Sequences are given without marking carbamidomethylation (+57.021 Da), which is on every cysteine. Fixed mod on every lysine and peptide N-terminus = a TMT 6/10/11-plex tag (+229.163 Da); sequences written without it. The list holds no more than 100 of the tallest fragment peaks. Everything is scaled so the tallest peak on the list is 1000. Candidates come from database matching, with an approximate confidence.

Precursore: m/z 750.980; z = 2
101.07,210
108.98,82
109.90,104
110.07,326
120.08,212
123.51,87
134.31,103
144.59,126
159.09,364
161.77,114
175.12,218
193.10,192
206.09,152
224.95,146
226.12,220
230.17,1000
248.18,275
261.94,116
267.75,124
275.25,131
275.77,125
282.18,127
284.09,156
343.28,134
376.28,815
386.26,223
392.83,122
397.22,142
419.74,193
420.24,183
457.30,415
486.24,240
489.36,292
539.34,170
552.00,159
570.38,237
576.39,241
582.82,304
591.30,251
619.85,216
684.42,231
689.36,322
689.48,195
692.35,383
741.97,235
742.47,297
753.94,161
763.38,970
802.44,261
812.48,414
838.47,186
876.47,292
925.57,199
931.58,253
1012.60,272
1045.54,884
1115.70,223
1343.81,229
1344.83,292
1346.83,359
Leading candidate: GVALNQLSLK
Est. probability: 0.99
Modifications: only the fixed ones
Theoretical neutral mass: 1499.9441 Da
Matched intensity: 37%
Cleavages seen: 8 of 9
Protein: Argininosuccinate lyase (ASL, A0ABI7XXS6)
Residues: 402-411
Species: Felis catus
Precursor neutral mass: 1499.945 Da
Residues the ladder does not order: G1-V2
Fragment annotation: y1 at 376.28, y2 at 489.36, y3 at 576.39, y4 at 689.48, y6 at 931.58, y8 at 1115.70, b2 at 386.26, b3 at 457.30, b4 at 570.38, b5 at 684.42, b6 at 812.48, b7 at 925.57, b8 at 1012.60, precursor-H2O 2+ at 741.97, precursor-NH3 2+ at 742.47, imm(Q) at 101.07, cleaved tag at 230.17

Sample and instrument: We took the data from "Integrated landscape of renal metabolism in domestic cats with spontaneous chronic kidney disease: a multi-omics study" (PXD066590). Derived from Felis catus. The sample: material: kidney medulla. Proteolysis was carried out with trypsin. MS instrument: Orbitrap Fusion Lumos.